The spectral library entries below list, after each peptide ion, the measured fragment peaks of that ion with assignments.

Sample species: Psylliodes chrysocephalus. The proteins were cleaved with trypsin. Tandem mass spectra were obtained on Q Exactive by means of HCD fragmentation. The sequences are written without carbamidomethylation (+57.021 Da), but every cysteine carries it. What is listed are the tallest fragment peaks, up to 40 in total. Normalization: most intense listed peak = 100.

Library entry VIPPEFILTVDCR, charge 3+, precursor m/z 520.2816
120.081:48 (Imm-F)
136.076:19
166.086:15
173.129:15 (internal-TV-CO)
175.119:15 (y1+)
183.150:19 (internal-IP-CO)
185.165:81 (a2+)
199.181:38 (internal-IL-CO)
201.124:28 (internal-TV)
211.144:12 (internal-IP)
213.159:24 (b2+)
217.137:17
227.103:10 (internal-PE)
227.175:13 (internal-IL)
233.166:15
245.131:16
253.118:11
324.155:16 (internal-PPE)
335.149:100 (y2+)
374.171:12 (internal-PEF)
407.245:75
443.226:11
443.558:15
450.176:38 (y3+)
471.223:32 (internal-PPEF)
549.243:30 (y4+)
556.312:14
584.308:47 (internal-PPEFI)
603.347:25
650.292:62 (y5+)
665.344:12
665.830:25
673.843:43 (y11++)
683.374:19 (b6+)
697.390:17 (internal-PPEFIL)
721.347:11
730.357:15
763.372:28 (y6+)
796.462:12 (b7+)
813.484:52
Match probability: 99%

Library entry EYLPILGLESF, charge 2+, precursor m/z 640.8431
102.055:18 (a1+)
120.081:54 (Imm-F)
136.076:11 (Imm-Y)
143.118:14 (internal-LG-CO)
166.086:100 (y1+)
171.113:21 (internal-LG)
183.149:41 (internal-LP-CO)
187.108:11
201.124:6
207.113:12
211.144:29 (internal-LP)
217.082:8 (internal-ES)
235.107:8 (y2-H2O+)
243.134:9 (internal-LE)
247.109:10
253.118:84 (y2+)
263.139:25
265.118:45 (a2+)
275.103:12 (b2-H2O+)
284.195:7 (internal-ILG)
293.113:57 (b2+)
300.155:11 (internal-GLE)
305.114:6
324.227:23 (internal-LPI)
346.138:6
364.151:11 (y3-H2O+)
381.249:18 (internal-PILG)
382.161:7 (y3+)
387.187:7 (internal-GLES)
406.196:11 (b3+)
413.239:12 (internal-LGLE)
453.270:8
466.338:8
494.336:13 (internal-PILGL)
503.249:9 (b4+)
616.343:12
623.378:16 (internal-PILGLE)
665.351:7 (y6+)
786.443:12 (b7+)
875.482:11 (y8+)
Match probability: 99%

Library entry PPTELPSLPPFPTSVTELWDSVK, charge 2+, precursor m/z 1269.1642
189.197:4
296.160:5 (b3+)
328.149:3 (internal-PTE)
333.213:11 (y3+)
425.203:28 (b4+)
441.235:5 (internal-PTEL)
448.241:7 (y4+)
510.292:24 (a5+)
538.287:60 (b5+)
634.320:10 (y5+)
635.338:5 (b6+)
704.361:6 (b7-H2O+)
722.372:16 (b7+)
747.404:6 (y6+)
771.916:3
789.456:5
807.461:26 (a8+)
817.445:26 (b8-H2O+)
835.456:81 (b8+)
851.938:12 (y15++)
932.511:4 (b9+)
956.470:4
977.488:6 (y8+)
1000.526:4 (y18++)
1069.554:5
1176.628:13 (b11+)
1255.637:3
1260.160:7 (p-H2O++)
1361.694:13 (y12+)
1370.668:8
1508.749:3 (y13+)
1605.823:10 (y14+)
1606.805:4
1684.831:5
1702.868:100 (y15+)
1704.847:4
1815.963:4 (y16+)
1904.000:4 (b18+)
2000.031:31 (y18+)
2205.131:3 (b20+)
Match probability: 99%

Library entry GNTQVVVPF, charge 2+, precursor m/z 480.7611
70.066:39 (Imm-P)
72.081:14 (Imm-V)
84.081:3
86.097:33
104.053:4
120.081:14 (Imm-F)
129.102:5
130.086:3
136.076:8
143.118:6
147.113:4
166.086:3 (y1+)
169.133:2 (internal-VP-CO)
172.072:6 (b2+)
173.128:2
175.118:3
182.081:3
197.128:3 (internal-VP)
199.181:2
201.123:7
230.113:4 (internal-TQ)
263.139:100 (y2+)
273.118:3 (b3+)
327.202:3 (internal-QVV)
329.180:4 (internal-TQV)
362.208:7 (y3+)
383.167:3 (b4-H2O+)
401.178:2 (b4+)
428.250:3 (internal-TQVV)
455.224:2
465.209:3
483.220:4 (b5-NH3+)
500.245:5 (b5+)
554.290:4
565.268:2
581.304:4 (b6-H2O+)
582.290:6 (b6-NH3+)
599.319:4 (b6+)
618.353:2
681.354:3 (b7-NH3+)
Match probability: 99%